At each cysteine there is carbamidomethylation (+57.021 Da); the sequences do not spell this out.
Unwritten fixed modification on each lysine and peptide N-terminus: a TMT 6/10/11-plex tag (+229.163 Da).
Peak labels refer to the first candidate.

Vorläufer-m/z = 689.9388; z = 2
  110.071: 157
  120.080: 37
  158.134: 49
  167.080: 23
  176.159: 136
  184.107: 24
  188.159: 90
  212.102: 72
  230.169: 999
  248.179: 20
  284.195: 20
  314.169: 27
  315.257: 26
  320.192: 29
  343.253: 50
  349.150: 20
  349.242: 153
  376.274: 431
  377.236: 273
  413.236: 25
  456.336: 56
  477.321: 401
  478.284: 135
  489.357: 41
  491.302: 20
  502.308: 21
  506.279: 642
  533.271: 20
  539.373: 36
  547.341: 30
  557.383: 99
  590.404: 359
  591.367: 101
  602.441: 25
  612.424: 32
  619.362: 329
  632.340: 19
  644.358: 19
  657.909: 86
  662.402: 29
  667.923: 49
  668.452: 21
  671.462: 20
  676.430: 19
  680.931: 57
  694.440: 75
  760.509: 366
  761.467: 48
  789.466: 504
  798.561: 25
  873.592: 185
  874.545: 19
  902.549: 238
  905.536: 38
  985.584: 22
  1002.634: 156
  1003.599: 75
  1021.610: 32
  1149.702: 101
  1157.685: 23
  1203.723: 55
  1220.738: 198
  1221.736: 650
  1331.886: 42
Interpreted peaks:
- y1, 376.274
- y2, 477.321
- y3, 590.404
- y5, 760.509
- y6, 873.592
- y7, 1002.634
- b1, 377.236
- b2, 506.279
- b3, 619.362
- b5, 789.466
- b6, 902.549
- b7, 1003.599
- y4-H2O, 671.462
- b7-H2O, 985.584
- a1, 349.242
- a2, 478.284
- a3, 591.367
- a5, 761.467
- p-H2O^2, 680.931
- internal IAV, 284.195
- internal EIA, 314.169
- internal EIAV, 413.236
- immonium F, 120.080
- cleaved tag, 230.169
First choice: FEIAVITK - confident
PTMs: only the fixed ones; Elemental formula: C60[13C]8H113N11[15N]2O16; Precursor mass error: -0.5 ppm; Bonds covered: 6 of 7; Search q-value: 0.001; Taxon: Nematostella vectensis; Residues whose order the peaks leave open: A4-V5

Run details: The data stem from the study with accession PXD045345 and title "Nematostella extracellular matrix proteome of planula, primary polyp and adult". Sample origin: Nematostella vectensis. The enzyme used for digestion was trypsin. MS instrument: Q Exactive.